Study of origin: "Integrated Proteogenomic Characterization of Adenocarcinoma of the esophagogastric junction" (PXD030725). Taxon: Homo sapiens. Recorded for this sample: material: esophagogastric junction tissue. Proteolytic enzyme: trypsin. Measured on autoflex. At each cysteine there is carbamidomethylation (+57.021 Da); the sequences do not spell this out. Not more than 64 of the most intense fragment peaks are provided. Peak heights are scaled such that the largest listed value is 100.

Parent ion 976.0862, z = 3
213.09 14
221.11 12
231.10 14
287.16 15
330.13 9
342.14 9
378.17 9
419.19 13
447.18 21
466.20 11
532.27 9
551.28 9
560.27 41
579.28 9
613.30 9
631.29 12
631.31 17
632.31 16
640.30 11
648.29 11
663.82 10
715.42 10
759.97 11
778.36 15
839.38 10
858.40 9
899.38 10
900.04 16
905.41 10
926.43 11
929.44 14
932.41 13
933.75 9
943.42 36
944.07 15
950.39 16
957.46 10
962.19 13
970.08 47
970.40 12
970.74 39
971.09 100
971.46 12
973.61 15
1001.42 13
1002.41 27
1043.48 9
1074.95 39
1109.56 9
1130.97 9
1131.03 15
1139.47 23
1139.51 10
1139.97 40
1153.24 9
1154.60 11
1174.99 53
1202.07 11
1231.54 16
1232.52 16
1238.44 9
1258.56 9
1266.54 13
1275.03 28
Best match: ETFSLAEFCEEEEEEKKGDEDFTK (prob. 90%)
Modifications: only the fixed ones; Molecular formula: C125H184N28O51S; Theoretical neutral mass: 2925.2386 Da; Explained intensity: 38%; Cleavages seen: 8 of 23; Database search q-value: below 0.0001; Source protein: Protein FAM114A2 (FAM114A2, Q9NRY5); Position in protein: 288-311; Species: Homo sapiens; Residues whose order the peaks leave open: E1-T2, C9-D21, F22-K24
Fragment assignments:
1001.42: y16++
1074.95: y17++
1139.47: y18++
1174.99: y19++
1231.54: y20++
1275.03: y21++
231.10: b2
378.17: b3
778.36: b7
1266.54: b21++
1130.97: y18-NH3++
213.09: b2-H2O
447.18: b4-H2O
560.27: b5-H2O
631.31: b6-H2O
970.08: prec-H2O+++
970.40: prec-NH3+++
1139.97: y18++ iso1